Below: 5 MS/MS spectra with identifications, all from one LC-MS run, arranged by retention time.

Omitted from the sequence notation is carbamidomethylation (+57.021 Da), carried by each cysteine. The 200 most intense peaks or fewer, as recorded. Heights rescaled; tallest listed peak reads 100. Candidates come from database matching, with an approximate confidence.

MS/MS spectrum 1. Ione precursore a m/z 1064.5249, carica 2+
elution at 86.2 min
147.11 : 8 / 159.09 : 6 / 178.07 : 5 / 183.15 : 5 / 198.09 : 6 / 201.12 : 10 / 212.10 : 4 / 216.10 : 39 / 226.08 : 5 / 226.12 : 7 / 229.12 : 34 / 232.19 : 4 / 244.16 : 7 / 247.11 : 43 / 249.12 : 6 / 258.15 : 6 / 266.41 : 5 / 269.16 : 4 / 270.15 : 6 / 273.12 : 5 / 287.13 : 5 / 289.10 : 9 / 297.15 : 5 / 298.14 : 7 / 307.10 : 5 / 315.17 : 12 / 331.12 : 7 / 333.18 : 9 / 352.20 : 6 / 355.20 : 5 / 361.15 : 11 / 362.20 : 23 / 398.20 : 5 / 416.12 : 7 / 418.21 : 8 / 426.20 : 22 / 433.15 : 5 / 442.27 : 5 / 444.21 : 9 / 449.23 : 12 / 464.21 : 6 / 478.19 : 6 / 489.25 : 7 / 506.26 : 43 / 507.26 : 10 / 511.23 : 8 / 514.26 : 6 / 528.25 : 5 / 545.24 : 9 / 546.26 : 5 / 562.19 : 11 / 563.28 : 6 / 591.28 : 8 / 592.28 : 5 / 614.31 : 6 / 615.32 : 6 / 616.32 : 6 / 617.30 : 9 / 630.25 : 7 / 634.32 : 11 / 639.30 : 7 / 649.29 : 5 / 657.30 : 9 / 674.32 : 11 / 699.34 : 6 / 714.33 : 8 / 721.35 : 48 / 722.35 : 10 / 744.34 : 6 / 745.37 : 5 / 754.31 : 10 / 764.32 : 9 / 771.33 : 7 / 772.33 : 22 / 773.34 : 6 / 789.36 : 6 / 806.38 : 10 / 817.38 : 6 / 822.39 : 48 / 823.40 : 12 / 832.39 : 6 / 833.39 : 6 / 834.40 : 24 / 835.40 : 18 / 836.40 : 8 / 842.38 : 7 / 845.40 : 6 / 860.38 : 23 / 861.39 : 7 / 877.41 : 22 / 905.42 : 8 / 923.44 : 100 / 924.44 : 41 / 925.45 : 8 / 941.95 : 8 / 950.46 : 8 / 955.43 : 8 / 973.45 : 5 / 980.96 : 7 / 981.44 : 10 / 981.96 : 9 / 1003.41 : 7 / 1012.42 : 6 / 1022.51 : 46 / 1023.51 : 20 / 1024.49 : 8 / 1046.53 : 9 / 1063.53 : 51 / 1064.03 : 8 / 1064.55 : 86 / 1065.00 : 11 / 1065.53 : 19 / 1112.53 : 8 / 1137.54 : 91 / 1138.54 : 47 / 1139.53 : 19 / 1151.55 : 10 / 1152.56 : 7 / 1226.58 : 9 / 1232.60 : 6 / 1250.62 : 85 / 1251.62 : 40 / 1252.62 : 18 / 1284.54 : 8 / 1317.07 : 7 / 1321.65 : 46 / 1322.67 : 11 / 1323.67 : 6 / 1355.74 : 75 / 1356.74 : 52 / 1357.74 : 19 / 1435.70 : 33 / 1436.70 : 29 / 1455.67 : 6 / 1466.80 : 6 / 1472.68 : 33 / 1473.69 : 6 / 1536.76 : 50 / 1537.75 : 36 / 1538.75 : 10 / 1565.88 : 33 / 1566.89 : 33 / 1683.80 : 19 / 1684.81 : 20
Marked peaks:
147.11,y1
198.09,SQ-18 internal
201.12,a2
216.10,SQ internal
229.12,b2
249.12,FT internal
258.15,y2-17
273.12,SQG internal
287.13,TNA internal
298.14,b3-18
331.12,DSQ internal
362.20,y3
426.20,b4-18
444.21,b4
449.23,y4
464.21,SQFT internal
478.19,DSQF internal
506.26,y5
507.26,y5 13C
563.28,a5
591.28,b5
592.28,b5 13C
634.32,y6
674.32,b6-18
721.35,y7
722.35,y7 13C
822.39,y8
823.40,y8 13C
860.38,b8-17
877.41,b8
923.44,y9
924.44,y9 13C
925.45,y9 13C2
1022.51,y10
1023.51,y10 13C
1137.54,y11
1138.54,y11 13C
1232.60,y12-18
1250.62,y12
1251.62,y12 13C
1252.62,y12 13C2
1321.65,y13
1435.70,y14
1436.70,y14 13C
1536.76,y15
1537.75,y15 13C
1538.75,y15 13C2
1683.80,y16
1684.81,y16 13C
Sequences that fit:
- LDSQFTNALDVTTSQGSSQK isolated at M+1	0.90
Modifications: none
Theoretical neutral mass: 2126.0128 Da
Intensity explained: 52%
Cleavages seen: 16 of 19
Observed mass: 2127.035 Da (M+1 peak)
Order not fixed by the main ion series: L1-D2, S3-Q4, S18-Q19

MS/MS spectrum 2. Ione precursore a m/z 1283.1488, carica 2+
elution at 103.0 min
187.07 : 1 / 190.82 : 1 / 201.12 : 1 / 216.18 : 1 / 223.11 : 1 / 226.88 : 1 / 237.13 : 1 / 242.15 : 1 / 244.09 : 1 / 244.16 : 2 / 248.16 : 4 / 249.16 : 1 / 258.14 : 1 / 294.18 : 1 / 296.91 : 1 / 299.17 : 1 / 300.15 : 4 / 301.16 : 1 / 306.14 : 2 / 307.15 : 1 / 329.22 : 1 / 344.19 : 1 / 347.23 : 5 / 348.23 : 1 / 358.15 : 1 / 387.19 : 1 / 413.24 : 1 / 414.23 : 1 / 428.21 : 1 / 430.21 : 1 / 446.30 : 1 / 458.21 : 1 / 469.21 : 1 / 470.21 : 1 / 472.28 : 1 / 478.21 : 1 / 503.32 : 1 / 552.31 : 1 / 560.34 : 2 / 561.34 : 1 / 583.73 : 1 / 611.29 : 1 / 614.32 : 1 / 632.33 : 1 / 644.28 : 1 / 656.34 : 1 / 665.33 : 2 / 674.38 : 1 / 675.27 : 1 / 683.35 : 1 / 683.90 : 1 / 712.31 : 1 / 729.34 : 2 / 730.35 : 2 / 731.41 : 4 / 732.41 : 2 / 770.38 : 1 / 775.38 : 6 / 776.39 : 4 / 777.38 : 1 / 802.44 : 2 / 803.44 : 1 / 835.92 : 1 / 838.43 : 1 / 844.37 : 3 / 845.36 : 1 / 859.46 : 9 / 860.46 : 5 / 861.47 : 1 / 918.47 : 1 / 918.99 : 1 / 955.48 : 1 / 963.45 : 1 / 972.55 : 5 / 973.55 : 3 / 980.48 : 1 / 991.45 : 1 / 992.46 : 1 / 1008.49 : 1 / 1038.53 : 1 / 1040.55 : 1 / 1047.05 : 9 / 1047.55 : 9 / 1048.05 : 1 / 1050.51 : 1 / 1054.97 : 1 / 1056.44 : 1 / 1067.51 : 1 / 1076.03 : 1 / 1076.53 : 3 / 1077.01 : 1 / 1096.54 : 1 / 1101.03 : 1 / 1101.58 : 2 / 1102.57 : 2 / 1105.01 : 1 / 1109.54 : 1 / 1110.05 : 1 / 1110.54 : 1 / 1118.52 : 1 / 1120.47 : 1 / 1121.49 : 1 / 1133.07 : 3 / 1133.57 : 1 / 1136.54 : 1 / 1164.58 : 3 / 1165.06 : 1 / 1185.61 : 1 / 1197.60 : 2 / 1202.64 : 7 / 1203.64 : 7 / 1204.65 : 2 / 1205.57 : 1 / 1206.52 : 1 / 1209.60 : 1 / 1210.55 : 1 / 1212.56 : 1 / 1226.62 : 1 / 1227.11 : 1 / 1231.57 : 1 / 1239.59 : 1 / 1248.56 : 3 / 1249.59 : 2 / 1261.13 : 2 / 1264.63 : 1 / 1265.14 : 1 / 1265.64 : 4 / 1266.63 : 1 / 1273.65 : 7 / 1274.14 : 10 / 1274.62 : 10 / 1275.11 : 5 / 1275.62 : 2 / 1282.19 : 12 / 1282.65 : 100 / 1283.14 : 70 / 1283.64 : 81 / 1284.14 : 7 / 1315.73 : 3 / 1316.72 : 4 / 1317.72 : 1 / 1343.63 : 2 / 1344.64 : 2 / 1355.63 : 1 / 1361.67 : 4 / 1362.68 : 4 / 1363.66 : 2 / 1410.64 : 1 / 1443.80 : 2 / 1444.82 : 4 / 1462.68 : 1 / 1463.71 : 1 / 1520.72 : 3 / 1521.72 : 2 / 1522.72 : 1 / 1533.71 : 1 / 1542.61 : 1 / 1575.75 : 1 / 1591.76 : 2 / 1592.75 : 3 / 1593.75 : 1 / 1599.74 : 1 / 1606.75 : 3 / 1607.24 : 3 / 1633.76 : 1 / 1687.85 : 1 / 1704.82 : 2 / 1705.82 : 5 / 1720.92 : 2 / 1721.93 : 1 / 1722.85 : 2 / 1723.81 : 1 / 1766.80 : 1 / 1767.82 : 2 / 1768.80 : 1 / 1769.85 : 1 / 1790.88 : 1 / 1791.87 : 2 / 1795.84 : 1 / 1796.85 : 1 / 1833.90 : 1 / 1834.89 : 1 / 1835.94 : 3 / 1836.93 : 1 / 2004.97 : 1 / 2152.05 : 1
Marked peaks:
242.15,LGA internal
248.16,y2
249.16,y2 13C
299.17,LGAG internal
300.15,b3
301.16,b3 13C
329.22,y3-18
347.23,y3
348.23,y3 13C
387.19,GELS internal
413.24,b4
446.30,y4
503.32,y5
560.34,y6
561.34,y6 13C
614.32,b6
674.38,y7
712.31,b7-17
729.34,b7
730.35,b7 13C
731.41,y8
732.41,y8 13C
802.44,y9
803.44,y9 13C
844.37,b8
859.46,y10
860.46,y10 13C
861.47,y10 13C2
972.55,y11
973.55,y11 13C
991.45,b9
992.46,b9 13C
1050.51,b21-18^2
1067.51,y21-17^2
1076.03,y21^2
1076.53,y21^2 13C
1101.58,y12
1120.47,b10
1185.61,y13-17
1202.64,y13
1203.64,y13 13C
1204.65,y13 13C2
1231.57,b11-17
1248.56,b11
1273.65,precursor-17^2
1274.14,precursor-17^2 13C
1315.73,y14
1316.72,y14 13C
1317.72,y14 13C2
1343.63,b12-18
1344.64,b12-17
1361.67,b12
1362.68,b12 13C
1443.80,y15
1462.68,b13
1591.76,b14
1704.82,b15
1705.82,b15 13C
Sequences that fit:
- IGELSNDDFEKITELGAGNGGVVTK isolated at M+2	0.99
Modifications: none
Theoretical neutral mass: 2562.2813 Da
Intensity explained: 24%
Cleavages seen: 20 of 24
Observed mass: 2564.283 Da (M+2 peak)
Order not fixed by the main ion series: I1-E3, S5-N6, T24-K25

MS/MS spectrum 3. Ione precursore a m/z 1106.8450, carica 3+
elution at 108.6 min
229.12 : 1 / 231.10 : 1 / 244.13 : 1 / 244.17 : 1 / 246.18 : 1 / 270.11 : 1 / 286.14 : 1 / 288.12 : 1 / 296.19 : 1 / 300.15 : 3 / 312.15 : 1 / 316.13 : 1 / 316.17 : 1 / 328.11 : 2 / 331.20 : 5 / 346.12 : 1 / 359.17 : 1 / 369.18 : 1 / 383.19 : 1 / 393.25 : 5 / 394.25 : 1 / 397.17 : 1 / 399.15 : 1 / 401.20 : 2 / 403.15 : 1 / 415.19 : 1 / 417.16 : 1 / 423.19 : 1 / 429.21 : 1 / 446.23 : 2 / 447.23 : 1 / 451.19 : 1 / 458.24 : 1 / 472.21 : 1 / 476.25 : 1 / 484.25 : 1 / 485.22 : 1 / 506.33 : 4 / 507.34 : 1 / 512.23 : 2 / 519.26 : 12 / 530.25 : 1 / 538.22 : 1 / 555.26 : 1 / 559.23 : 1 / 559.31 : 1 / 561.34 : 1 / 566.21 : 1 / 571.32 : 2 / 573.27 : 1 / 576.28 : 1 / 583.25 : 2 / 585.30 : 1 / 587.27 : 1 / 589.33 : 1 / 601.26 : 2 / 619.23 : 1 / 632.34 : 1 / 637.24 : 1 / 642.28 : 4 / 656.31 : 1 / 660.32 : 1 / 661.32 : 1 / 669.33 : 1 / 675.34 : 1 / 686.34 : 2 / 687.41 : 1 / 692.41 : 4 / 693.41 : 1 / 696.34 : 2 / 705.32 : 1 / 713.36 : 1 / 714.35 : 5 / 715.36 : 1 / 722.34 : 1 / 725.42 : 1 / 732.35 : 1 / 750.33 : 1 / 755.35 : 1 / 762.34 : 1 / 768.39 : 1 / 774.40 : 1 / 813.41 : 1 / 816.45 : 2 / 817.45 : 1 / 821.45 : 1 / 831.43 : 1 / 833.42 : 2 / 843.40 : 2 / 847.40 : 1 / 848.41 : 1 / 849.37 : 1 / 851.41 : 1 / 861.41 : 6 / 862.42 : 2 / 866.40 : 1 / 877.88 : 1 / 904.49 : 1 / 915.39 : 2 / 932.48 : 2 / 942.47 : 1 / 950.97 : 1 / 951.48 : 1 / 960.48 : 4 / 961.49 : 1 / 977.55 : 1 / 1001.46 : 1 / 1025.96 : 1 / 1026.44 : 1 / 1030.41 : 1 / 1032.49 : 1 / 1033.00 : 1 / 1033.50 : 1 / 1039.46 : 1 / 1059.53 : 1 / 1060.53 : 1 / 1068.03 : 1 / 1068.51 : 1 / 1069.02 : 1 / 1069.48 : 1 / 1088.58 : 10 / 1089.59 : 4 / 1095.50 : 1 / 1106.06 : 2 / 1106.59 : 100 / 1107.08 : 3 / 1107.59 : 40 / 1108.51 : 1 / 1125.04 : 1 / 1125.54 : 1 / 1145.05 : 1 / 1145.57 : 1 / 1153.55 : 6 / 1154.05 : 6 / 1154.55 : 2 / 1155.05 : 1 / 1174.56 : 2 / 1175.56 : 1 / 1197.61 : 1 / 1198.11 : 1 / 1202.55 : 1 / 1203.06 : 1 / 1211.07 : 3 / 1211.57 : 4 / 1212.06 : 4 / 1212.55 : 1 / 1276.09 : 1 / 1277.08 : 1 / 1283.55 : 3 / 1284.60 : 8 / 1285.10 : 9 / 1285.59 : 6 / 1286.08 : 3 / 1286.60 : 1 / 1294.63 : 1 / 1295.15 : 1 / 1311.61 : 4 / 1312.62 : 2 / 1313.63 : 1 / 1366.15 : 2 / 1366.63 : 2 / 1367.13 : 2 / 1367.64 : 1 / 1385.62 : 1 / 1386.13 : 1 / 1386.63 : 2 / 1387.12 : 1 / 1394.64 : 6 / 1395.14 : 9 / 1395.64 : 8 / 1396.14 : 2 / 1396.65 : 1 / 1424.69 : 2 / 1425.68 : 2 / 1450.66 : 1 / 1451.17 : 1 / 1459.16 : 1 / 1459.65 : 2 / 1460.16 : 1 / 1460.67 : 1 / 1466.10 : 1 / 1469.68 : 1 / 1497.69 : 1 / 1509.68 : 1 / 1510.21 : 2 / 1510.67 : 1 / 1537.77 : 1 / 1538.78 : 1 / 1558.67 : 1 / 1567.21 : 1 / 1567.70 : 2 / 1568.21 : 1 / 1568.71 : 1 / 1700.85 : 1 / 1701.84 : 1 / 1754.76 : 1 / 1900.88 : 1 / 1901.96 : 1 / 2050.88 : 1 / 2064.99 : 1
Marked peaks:
244.17,y2
288.12,TEG internal
300.15,b3
328.11,DTE-18 internal
331.20,y3
346.12,DTE internal
383.19,b4-18
401.20,b4
429.21,y4-17
446.23,y4
451.19,TEGY internal
512.23,b5-18
530.25,b5
559.31,y5
587.27,b6
656.31,y11^2
687.41,y6
722.34,a7
750.33,b7
816.45,y7
817.45,y7 13C
942.47,y16-17^2
950.97,y16^2
1032.49,y17^2
1033.00,y17^2 13C
1033.50,y17^2 13C2
1059.53,y9
1060.53,y9 13C
1068.03,y18^2
1125.04,y19^2
1125.54,y19^2 13C
1145.05,y20-17^2
1153.55,y20^2
1154.05,y20^2 13C
1154.55,y20^2 13C2
1155.05,y20^2 13C3
1174.56,y10
1175.56,y10 13C
1202.55,y21-17^2
1203.06,y21-17^2 13C
1211.07,y21^2
1211.57,y21^2 13C
1276.09,y22-17^2
1284.60,y22^2
1285.10,y22^2 13C
1285.59,y22^2 13C2
1311.61,y11
1312.62,y11 13C
1366.15,y23^2
1385.62,y24-18^2
1386.13,y24-18^2 13C
1386.63,y24-18^2 13C2
1387.12,y24-18^2 13C3
1394.64,y24^2
1395.14,y24^2 13C
1395.64,y24^2 13C2
1396.14,y24^2 13C3
1424.69,y12
1450.66,y25-17^2
1459.16,y25^2
1509.68,y26^2
1537.77,y13
1538.78,y13 13C
1558.67,y27-17^2
1567.21,y27^2
1567.70,y27^2 13C
1568.21,y27^2 13C2
1568.71,y27^2 13C3
1700.85,y14
Sequences that fit:
- AIDTEGYFDGNAYAEYLLHDQDEKIDSPK isolated at M+1	0.99
Modifications: none
Theoretical neutral mass: 3316.5048 Da
Intensity explained: 31%
Cleavages seen: 24 of 28
Observed mass: 3317.513 Da (M+1 peak)
Order not fixed by the main ion series: A1-I2, A14-E15, Q21-D22, P28-K29

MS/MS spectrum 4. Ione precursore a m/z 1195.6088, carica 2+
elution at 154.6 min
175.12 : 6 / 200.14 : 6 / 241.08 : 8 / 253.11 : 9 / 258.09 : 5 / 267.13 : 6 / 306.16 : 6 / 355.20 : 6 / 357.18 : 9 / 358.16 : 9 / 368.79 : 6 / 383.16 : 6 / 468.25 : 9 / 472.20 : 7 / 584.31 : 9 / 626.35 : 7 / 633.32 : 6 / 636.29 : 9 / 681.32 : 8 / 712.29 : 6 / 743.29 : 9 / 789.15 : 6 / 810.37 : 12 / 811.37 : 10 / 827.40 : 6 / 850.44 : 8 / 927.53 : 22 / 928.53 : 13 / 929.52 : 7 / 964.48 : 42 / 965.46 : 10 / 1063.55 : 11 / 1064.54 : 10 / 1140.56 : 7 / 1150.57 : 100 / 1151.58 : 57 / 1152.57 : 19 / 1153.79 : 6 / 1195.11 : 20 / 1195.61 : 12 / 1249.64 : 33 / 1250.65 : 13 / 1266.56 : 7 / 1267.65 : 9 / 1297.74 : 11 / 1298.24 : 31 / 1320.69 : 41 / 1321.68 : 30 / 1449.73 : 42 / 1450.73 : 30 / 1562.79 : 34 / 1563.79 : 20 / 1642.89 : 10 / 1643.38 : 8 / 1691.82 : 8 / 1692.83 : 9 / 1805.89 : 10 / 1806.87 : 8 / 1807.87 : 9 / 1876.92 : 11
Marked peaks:
175.12,y1
306.16,y2
357.18,NEL internal
383.16,b4-17
584.31,b6
636.29,y5
681.32,b7-17
810.37,b8-17
811.37,b8-17 13C
827.40,b8
850.44,y7
964.48,y8
1063.55,y9
1140.56,b11
1150.57,y10
1151.58,y10 13C
1249.64,y11
1250.65,y11 13C
1320.69,y12
1449.73,y13
1450.73,y13 13C
1562.79,y14
1563.79,y14 13C
1691.82,y15
1692.83,y15 13C
1805.89,y16
1876.92,y17
Sequences that fit:
- IGDNLANELEAVSVNTLCGIMR isolated at M+1	0.90
Modifications: only the fixed ones
Theoretical neutral mass: 2388.1777 Da
Intensity explained: 62%
Cleavages seen: 14 of 21
Observed mass: 2389.203 Da (M+1 peak)
Order not fixed by the main ion series: I1-L5, T16-L17, C18-I20

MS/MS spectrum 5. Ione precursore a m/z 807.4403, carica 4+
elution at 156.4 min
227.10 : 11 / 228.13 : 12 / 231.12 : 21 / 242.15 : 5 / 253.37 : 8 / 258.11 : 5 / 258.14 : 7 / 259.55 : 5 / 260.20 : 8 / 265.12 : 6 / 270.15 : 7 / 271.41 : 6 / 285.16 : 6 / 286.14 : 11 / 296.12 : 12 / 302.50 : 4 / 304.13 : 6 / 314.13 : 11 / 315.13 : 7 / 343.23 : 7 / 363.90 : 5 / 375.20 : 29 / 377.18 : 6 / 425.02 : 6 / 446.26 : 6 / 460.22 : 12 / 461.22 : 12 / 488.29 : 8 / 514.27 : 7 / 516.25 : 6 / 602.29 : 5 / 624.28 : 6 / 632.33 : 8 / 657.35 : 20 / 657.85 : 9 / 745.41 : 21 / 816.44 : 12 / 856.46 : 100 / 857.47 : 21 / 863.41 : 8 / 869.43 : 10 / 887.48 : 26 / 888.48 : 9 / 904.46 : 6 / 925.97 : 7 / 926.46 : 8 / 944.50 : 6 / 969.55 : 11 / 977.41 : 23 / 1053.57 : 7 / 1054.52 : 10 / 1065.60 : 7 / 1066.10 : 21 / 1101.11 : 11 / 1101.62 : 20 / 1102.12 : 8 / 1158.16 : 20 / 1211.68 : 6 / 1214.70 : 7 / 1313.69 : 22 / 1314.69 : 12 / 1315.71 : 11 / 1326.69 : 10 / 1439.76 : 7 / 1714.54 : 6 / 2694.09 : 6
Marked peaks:
228.13,b2
242.15,LGA internal
258.11,ADA internal
260.20,y2
286.14,EGV internal
296.12,PES-18 internal
314.13,PES internal
315.13,QEG internal
375.20,b3
446.26,y4
488.29,b4
632.33,y6
657.35,y13^2
657.85,y13^2 13C
745.41,y7
816.44,y8
887.48,y9
888.48,y9 13C
1313.69,y13
1314.69,y13 13C
Sequences that fit:
- NLFLLGATAIEDKLQEGVPESIAALADADIK isolated at M+1	0.90
Modifications: none
Theoretical neutral mass: 3224.7180 Da
Intensity explained: 33%
Cleavages seen: 10 of 30
Observed mass: 3225.732 Da (M+1 peak)
Order not fixed by the main ion series: N1-L2, L5-V18, P19-I22, A26-D27, A28-D29, I30-K31

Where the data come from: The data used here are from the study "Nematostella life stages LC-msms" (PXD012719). The specimen is from Nematostella vectensis. The proteins were cleaved with trypsin. Spectra were recorded on Q Exactive using HCD fragmentation.